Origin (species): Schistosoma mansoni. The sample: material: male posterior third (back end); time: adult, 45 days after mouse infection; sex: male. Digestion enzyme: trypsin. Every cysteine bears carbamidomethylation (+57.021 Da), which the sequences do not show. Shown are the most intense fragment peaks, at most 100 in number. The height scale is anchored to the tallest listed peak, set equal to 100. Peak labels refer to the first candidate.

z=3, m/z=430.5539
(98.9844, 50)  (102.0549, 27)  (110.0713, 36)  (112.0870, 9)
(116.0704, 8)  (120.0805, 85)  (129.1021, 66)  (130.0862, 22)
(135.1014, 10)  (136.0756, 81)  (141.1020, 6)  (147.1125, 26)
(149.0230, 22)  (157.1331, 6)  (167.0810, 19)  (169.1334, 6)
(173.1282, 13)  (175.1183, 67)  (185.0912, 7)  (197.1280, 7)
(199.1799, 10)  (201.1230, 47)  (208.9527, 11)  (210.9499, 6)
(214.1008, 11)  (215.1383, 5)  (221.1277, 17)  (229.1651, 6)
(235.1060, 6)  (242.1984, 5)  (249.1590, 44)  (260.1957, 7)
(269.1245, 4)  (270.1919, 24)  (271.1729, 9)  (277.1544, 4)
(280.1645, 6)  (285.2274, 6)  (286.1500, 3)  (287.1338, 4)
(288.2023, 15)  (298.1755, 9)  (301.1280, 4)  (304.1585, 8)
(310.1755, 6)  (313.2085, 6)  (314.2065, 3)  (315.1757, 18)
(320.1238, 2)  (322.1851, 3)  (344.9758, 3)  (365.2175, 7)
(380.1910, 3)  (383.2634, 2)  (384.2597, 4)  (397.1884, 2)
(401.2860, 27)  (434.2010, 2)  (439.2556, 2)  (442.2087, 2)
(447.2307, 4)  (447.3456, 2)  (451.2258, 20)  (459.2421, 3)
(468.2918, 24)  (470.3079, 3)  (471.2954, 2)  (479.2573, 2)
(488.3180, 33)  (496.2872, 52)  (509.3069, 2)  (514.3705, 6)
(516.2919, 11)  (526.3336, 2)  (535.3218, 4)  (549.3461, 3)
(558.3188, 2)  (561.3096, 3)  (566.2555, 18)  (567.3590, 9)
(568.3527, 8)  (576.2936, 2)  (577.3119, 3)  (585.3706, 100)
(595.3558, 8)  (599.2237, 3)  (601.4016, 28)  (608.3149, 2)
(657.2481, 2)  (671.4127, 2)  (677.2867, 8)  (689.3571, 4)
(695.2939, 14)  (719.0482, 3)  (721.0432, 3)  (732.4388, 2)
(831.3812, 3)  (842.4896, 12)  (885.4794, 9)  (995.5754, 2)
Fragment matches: 102.0549 imm. E; 112.0870 imm. R-NH3; 120.0805 imm. F; 175.1183 y1; 242.1984 a2; 270.1919 b2; 286.1500 y2-H2O; 287.1338 y2-NH3; 304.1585 y2; 434.2010 y3-NH3; 439.2556 int. LPEV; 451.2258 y3; 468.2918 a4; 479.2573 b4-NH3; 496.2872 b4; 566.2555 y4; 567.3590 a5; 595.3558 b5; 677.2867 y5-H2O; 695.2939 y5
ID: RLPEVEDFER, secure
Mods: none
Formula: C56H88N16O19
Error: -1.0 ppm
Matched intensity: 29%
Protein: Uncharacterized protein (A0A3Q0KHR9)
Precursor neutral mass: 1288.640 Da